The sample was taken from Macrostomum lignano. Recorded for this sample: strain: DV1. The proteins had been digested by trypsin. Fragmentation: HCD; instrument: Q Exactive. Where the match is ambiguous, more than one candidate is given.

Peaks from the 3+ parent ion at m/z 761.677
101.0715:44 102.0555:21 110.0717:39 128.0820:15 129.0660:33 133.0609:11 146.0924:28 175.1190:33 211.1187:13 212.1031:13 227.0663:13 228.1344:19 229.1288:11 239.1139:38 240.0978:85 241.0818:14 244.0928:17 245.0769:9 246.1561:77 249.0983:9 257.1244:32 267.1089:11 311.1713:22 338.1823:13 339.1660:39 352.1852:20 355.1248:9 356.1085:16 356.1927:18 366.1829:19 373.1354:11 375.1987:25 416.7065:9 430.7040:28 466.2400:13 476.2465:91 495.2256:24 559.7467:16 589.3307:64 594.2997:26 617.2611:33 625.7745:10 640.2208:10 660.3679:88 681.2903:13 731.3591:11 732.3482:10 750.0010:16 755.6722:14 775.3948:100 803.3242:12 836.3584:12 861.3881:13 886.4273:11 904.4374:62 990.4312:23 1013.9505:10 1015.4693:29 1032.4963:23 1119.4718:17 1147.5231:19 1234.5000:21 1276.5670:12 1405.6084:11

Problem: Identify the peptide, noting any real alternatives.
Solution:
1. QQVQQHEEEDQEDALTEAR (near certain, 99%)

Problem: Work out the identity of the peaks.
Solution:
| m/z | ion |
|---|---|
| 101.0715 | a1 |
| 102.0555 | immonium E |
| 110.0717 | immonium H |
| 175.1190 | y1 |
| 227.0663 | int(ED-18) |
| 228.1344 | int(QV) |
| 229.1288 | a2 |
| 239.1139 | b2-18 |
| 240.0978 | b2-17 |
| 244.0928 | int(DQ) |
| 245.0769 | int(ED) |
| 246.1561 | y2 |
| 249.0983 | int(HE-18) |
| 257.1244 | b2 |
| 267.1089 | int(HE) |
| 338.1823 | b3-18 |
| 339.1660 | b3-17 |
| 355.1248 | int(EDQ-18) |
| 356.1927 | b3 |
| 366.1829 | b6-18^2 |
| 373.1354 | int(EDQ) |
| 375.1987 | y3 |
| 430.7040 | b7-18^2 |
| 466.2400 | b4-18 |
| 476.2465 | y4 |
| 495.2256 | b8-18^2 |
| 559.7467 | b9-18^2 |
| 589.3307 | y5 |
| 594.2997 | b5-18 |
| 617.2611 | b10-18^2 |
| 660.3679 | y6 |
| 681.2903 | b11-18^2 |
| 731.3591 | b6-18 |
| 732.3482 | b6-17 |
| 755.6722 | precursor-18^3 |
| 775.3948 | y7 |
| 803.3242 | b13-18^2 |
| 836.3584 | y14^2 |
| 861.3881 | b7-17 |
| 886.4273 | y8-18 |
| 904.4374 | y8 |
| 990.4312 | b8-17 |
| 1013.9505 | y17^2 |
| 1015.4693 | y9-17 |
| 1032.4963 | y9 |
| 1119.4718 | b9-17 |
| 1147.5231 | y10 |
| 1234.5000 | b10-17 |
| 1276.5670 | y11 |
| 1405.6084 | y12 |

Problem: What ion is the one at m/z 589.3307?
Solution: Ion: y5. m/z: 589.3307. Corresponds to the last 5 residues (LTEAR), charge 1+.

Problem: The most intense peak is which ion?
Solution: You are looking at y7 at m/z 775.3948, which corresponds to the last 7 residues (DALTEAR), charge 1+.

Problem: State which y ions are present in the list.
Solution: y1, y2, y3, y4, y5, y6, y7, y8, y9, y10, y11, y12, y14 and y17.

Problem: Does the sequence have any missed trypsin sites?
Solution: None.